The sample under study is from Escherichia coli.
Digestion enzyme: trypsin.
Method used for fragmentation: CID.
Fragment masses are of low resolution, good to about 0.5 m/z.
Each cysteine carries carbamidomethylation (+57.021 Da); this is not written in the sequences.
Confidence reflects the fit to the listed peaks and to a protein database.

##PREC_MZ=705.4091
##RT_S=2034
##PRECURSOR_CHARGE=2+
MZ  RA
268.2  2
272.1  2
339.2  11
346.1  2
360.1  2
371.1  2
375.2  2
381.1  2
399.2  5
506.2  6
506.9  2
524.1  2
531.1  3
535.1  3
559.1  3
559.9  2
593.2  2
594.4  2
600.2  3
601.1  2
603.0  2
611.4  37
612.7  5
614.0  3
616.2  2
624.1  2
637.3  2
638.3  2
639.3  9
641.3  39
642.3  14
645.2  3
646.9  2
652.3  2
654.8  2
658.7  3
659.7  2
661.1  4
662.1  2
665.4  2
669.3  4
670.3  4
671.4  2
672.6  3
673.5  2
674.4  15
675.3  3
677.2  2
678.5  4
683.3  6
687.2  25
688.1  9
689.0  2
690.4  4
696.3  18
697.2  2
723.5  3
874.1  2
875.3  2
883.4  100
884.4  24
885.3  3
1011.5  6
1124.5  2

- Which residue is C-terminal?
  Residue: arginine (R).

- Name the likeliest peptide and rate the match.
  #1 TSPLKPVSTVQPR (very strong, 99%)

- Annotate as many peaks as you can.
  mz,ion
272.1,y2 +PR
600.2,y5 +TVQ
687.2,y6 +S
883.4,y8 +PV
1011.5,y9 +K
611.4,y11++ +PL
654.8,y12++ +S
399.2,b4
723.5,b7 +KPV
669.3,y6-H2O
381.1,b4-H2O
371.1,a4
696.3,precursor-H2O++
688.1,y6 isotope
884.4,y8 isotope

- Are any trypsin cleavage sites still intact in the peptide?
  Count: 0.